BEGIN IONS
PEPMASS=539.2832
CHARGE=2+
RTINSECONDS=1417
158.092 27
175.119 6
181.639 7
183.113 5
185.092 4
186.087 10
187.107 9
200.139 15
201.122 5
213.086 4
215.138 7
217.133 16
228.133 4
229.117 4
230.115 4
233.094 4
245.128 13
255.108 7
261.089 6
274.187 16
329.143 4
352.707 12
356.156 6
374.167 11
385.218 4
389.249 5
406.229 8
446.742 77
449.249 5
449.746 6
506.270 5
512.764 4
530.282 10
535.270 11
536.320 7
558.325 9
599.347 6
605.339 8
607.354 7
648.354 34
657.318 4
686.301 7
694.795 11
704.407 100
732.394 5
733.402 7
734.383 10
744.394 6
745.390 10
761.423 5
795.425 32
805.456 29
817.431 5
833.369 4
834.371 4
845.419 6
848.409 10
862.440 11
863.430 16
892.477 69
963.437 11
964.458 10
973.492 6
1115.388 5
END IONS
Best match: GSQTPAFITR (strong, 85%) or none of these (very weak, 15%)
Calculated monoisotopic mass: 1076.5615 Da
Error: -8.9 ppm
Explained intensity: 29%
Backbone bonds with an ion: 6 of 9
Taxon: Saccharomyces cerevisiae
Order not shown by the fragments: G1-Q3, I8-T9
Annotation:
175.119	y1
389.249	y3
536.320	y4
607.354	y5
704.407	y6
352.707	y6++
805.456	y7
374.167	b4
158.092	y1-NH3
255.108	b3-H2O
356.156	b4-H2O
530.282	parent-H2O++

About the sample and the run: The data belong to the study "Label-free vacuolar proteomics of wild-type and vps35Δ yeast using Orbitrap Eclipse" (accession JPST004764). Sample origin: Saccharomyces cerevisiae. Recorded for this sample: strain: BY4741; material: isolated vacuoles; genotype: vps35 deletion; time: stationary phase. Protein digestion was performed with trypsin. For these measurements the instrument was Orbitrap Eclipse and fragmentation was done by HCD.